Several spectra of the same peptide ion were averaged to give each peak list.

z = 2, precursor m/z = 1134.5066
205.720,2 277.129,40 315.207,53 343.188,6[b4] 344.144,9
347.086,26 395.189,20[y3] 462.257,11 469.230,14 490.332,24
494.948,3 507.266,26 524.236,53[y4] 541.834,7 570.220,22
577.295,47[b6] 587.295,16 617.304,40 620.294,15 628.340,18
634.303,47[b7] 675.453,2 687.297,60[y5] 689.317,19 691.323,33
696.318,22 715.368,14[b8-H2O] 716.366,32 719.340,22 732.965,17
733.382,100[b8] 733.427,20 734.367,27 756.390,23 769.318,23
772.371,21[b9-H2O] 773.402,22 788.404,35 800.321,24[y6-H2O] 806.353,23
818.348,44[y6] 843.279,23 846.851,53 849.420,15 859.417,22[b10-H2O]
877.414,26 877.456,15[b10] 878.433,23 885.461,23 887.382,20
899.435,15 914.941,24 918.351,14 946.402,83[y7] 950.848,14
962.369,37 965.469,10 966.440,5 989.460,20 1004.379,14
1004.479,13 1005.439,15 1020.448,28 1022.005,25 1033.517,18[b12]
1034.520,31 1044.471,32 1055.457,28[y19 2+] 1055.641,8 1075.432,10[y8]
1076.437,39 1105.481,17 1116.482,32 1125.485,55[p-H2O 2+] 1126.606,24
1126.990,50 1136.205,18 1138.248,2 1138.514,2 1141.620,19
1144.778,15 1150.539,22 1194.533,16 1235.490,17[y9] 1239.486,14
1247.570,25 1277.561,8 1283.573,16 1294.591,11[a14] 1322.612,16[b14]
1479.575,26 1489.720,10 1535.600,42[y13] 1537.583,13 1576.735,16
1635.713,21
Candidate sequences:
1) SAAIFSGVGSGVC[+57.0215]EQMYEYGR (0.99)
Modifications: carbamidomethylation on C13
Chemical formula: C97H146N26O33S2
Matched intensity: 33%
Backbone bonds with an ion: 13 of 20

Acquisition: Sample from Zea mays. MS/MS fragmentation: CID.